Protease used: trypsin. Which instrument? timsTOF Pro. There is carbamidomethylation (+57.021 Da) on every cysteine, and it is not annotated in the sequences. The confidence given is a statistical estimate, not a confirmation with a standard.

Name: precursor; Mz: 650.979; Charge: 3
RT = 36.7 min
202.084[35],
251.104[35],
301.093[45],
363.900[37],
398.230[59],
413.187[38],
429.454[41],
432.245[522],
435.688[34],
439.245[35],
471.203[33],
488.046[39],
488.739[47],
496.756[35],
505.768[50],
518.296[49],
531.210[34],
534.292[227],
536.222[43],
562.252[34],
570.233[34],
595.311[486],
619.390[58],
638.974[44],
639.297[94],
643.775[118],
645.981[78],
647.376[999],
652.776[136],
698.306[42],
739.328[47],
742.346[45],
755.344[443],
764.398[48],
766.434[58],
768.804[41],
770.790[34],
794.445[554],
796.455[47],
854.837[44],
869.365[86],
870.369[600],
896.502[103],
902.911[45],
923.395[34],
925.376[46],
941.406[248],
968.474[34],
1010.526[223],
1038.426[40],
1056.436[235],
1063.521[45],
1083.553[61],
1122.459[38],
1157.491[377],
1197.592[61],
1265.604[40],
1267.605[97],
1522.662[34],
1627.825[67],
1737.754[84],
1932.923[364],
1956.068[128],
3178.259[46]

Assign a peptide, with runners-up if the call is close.
KEYLLFTDADCYPTSK (confident, 99%)

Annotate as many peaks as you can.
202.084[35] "none",
251.104[35] "none",
301.093[45] "none",
363.900[37] "none",
398.230[59] "none",
413.187[38] "none",
429.454[41] "none",
432.245[522] "y4",
435.688[34] "y7(2+)",
439.245[35] "b7-H2O(2+)",
471.203[33] "y8(2+)",
488.046[39] "none",
488.739[47] "none",
496.756[35] "b8-H2O(2+)",
505.768[50] "b8(2+)",
518.296[49] "none",
531.210[34] "none",
534.292[227] "b4",
536.222[43] "none",
562.252[34] "none",
570.233[34] "y10-H2O(2+)",
595.311[486] "y5",
619.390[58] "none",
638.974[44] "none",
639.297[94] "none",
643.775[118] "y11-H2O(2+)",
645.981[78] "none",
647.376[999] "b5",
652.776[136] "y11(2+)",
698.306[42] "none",
739.328[47] "none",
742.346[45] "none",
755.344[443] "y6",
764.398[48] "none",
766.434[58] "none",
768.804[41] "none",
770.790[34] "none",
794.445[554] "b6",
796.455[47] "none",
854.837[44] "none",
869.365[86] "none",
870.369[600] "y7",
896.502[103] "none",
902.911[45] "b15(2+)",
923.395[34] "y8-H2O",
925.376[46] "none",
941.406[248] "y8",
968.474[34] "none",
1010.526[223] "b8",
1038.426[40] "y9-H2O",
1056.436[235] "y9",
1063.521[45] "none",
1083.553[61] "none",
1122.459[38] "none",
1157.491[377] "y10",
1197.592[61] "none",
1265.604[40] "none",
1267.605[97] "none",
1522.662[34] "none",
1627.825[67] "none",
1737.754[84] "none",
1932.923[364] "none",
1956.068[128] "none",
3178.259[46] "none"

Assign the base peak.
m/z 647.376 = b5; the first 5 residues (KEYLL), charge 1+.

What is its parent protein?
Glycosyltransferase, catalytic subunit of cellulose synthase and poly-beta-1,6-N-acetylglucosamine synthase (SAMN05444388_103204, A0A1M7DM90), residues 125 to 140.

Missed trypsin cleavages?
1, located after K1.

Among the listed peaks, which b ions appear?
b4, b5, b6, b8 and b15.